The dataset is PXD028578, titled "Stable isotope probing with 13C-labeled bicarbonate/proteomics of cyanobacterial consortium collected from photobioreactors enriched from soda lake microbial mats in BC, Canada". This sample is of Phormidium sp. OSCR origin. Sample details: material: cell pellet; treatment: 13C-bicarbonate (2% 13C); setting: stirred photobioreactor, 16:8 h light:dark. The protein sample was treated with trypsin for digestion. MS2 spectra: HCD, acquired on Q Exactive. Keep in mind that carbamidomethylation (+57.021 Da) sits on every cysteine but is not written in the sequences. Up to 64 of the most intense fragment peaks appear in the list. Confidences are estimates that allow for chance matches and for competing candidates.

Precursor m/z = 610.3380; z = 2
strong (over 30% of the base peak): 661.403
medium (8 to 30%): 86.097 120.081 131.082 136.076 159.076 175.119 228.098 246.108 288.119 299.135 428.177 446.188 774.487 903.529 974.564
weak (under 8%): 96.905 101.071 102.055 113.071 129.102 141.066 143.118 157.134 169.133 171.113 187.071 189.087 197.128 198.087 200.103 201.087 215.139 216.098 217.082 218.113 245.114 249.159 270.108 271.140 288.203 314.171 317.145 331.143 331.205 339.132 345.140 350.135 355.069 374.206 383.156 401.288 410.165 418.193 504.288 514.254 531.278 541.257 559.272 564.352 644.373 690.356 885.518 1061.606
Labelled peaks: 175.12 -> y1+ +R | 288.20 -> y2+ +L | 401.29 -> y3+ +L | 564.35 -> y4+ +Y | 661.40 -> y5+ +P | 331.21 -> y5++ | 774.49 -> y6+ +I | 903.53 -> y7+ +E | 974.56 -> y8+ +A | 1061.61 -> y9+ +S | 159.08 -> b2+ +TG | 246.11 -> b3+ +S | 317.15 -> b4+ +A | 446.19 -> b5+ +E | 559.27 -> b6+ +I | 644.37 -> y5-NH3+ | 885.52 -> y7-H2O+ | 141.07 -> b2-H2O+ | 228.10 -> b3-H2O+ | 299.14 -> b4-H2O+ | 428.18 -> b5-H2O+ | 541.26 -> b6-H2O+ | 131.08 -> a2+ | 218.11 -> a3+ | 418.19 -> a5+ | 531.28 -> a6+ | 198.09 -> int. GSA-H2O | 201.09 -> int. AE | 216.10 -> int. GSA | 270.11 -> int. SAE-H2O | 288.12 -> int. SAE | 314.17 -> int. AEI | 345.14 -> int. GSAE | 374.21 -> int. IPY | 86.10 -> imm. L/I | 102.06 -> imm. E | 136.08 -> imm. Y
Suggested sequence: TGSAEIPYLLR
Assignment confidence: 0.99
Elemental formula: C55H90N14O17
Calculated mass: 1218.6608 Da
Precursor mass error: +0.5 ppm
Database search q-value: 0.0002